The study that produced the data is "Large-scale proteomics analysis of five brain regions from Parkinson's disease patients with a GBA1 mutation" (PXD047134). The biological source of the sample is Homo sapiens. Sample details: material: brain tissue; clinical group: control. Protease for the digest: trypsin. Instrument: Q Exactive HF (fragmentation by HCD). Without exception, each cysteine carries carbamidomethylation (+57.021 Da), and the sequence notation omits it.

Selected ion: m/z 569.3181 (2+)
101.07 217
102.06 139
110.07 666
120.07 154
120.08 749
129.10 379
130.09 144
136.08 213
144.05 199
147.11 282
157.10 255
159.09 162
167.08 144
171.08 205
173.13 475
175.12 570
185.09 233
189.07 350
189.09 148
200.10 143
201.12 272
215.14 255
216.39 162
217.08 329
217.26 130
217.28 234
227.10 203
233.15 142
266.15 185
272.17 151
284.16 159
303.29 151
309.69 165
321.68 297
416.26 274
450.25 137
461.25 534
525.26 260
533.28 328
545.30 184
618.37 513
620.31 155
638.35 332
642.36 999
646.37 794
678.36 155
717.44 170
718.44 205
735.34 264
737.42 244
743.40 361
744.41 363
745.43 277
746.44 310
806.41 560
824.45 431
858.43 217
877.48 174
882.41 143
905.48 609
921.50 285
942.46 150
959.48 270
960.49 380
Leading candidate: AQLHLDQVLT (confidence 99%)
Modified residues: none; Formula: C50H84N14O16; Calculated monoisotopic mass: 1136.6190 Da; Error: +2.3 ppm; Explained intensity: 21%; Cleavages seen: 6 of 9; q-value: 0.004; Protein match: Ankyrin-2 (ANK2, Q01484); Observed mass: 1136.622 Da; Order not fixed by the main ion series: A1-Q2, L3-H4, L5-D6
Fragment annotation: 120.07: y1, 233.15: y2, 200.10: b2, 450.25: b4, 678.36: b6, 806.41: b7, 905.48: b8, 102.06: y1-H2O, 215.14: y2-H2O, 921.50: y8-NH3, 461.25: y8-NH3^2+, 101.07: imm Q, 110.07: imm H